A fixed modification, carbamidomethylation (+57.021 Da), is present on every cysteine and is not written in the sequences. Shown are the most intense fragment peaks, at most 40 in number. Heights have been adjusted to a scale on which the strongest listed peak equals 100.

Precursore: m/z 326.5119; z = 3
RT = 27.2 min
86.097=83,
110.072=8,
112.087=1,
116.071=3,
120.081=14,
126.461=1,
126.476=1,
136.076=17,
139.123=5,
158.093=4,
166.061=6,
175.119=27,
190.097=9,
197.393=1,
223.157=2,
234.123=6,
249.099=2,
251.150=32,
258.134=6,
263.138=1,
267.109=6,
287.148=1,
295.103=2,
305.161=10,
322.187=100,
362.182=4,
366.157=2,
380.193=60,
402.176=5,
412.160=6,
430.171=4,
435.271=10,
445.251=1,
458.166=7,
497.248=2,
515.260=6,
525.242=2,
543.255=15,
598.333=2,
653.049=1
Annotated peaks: {"y1": 175.119, "y2": 322.187, "y3": 435.271, "b3": 430.171, "b4": 543.255, "y1-NH3": 158.093, "y2-NH3": 305.161, "b3-H2O": 412.160, "b4-H2O": 525.242, "a3": 402.176, "a4": 515.260, "immonium L/I": 86.097, "immonium R-NH3": 112.087, "immonium F": 120.081}
Top hit: DQWLLFR - good
Molecular formula: C47H68N12O11
Calculated mass: 976.5131 Da
Organism: Sordaria macrospora

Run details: Species: Sordaria macrospora. Sample details: strain: R19027 (wild type); genotype: wild type; genome: PRJNA391581; material: mycelium; time: 7 days; medium: BMM liquid medium; method: trypsin digestion, pH 8. enzyme=trypsin.